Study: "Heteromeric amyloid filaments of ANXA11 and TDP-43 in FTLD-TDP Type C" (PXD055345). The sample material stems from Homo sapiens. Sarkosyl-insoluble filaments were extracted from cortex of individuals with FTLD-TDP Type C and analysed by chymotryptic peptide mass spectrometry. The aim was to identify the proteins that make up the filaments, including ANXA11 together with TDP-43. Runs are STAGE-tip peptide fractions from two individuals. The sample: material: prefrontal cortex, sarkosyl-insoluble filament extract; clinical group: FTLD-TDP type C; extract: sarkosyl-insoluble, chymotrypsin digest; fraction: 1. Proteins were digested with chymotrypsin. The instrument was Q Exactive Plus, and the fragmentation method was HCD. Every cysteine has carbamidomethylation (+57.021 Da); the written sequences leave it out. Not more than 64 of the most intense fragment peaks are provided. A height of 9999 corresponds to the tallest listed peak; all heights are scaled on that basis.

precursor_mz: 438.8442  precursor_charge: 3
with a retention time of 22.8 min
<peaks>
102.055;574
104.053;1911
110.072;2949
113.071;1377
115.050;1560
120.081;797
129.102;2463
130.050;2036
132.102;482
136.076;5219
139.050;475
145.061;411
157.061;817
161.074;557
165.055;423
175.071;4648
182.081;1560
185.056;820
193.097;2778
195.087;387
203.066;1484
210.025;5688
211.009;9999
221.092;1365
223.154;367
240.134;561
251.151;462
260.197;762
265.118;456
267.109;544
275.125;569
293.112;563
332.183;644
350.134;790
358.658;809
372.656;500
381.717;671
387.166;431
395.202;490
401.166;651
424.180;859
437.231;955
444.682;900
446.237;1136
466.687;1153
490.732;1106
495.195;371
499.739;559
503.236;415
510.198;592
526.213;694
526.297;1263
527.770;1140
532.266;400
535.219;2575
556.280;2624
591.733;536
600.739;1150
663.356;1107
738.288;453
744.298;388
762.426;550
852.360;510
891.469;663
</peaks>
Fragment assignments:
182.08 → y1+ +Y
535.22 → y9++
600.74 → y10++ +M
115.05 → b2+ +GG
495.20 → b9++
526.21 → y9-H2O++
591.73 → y10-H2O++
104.05 → Imm-M
110.07 → Imm-H
136.08 → Imm-Y
Best hit: GGMDRDYGHGSY, good
Modifications: none; Monoisotopic mass: 1313.5095 Da; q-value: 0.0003; Protein: DBIRD complex subunit ZNF326 (ZNF326, Q5BKZ1); Residues the ladder does not order: D4-H9, G10-S11